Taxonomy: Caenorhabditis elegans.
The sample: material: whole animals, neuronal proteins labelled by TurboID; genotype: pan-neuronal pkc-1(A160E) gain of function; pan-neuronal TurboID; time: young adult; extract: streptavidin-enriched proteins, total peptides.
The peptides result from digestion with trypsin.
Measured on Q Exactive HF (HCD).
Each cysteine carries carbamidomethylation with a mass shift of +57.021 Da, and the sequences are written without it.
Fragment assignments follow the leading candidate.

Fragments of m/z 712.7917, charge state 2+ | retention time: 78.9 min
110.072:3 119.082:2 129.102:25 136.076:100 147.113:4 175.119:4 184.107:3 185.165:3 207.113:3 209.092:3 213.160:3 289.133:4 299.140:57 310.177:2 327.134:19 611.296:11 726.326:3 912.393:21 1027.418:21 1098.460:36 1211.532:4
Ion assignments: 175.119 (y1), 611.296 (y5), 726.326 (y6), 912.393 (y8), 1027.418 (y9), 1098.460 (y10), 327.134 (b2), 289.133 (y2-NH3), 299.140 (a2), 136.076 (imm. Y)
Suggested sequence: YYADGEDAYAMR
ID confidence: 0.99
Mods: none; Elemental formula: C62H85N15O22S; Calculated mass: 1423.5714 Da; Share of listed intensity explained: 83%; Backbone bonds with an ion: 6 of 11; Protein: N-alpha-acetyltransferase daf-31 (daf-31, O61219); Position in protein: 137-148; Observed mass: 1423.569 Da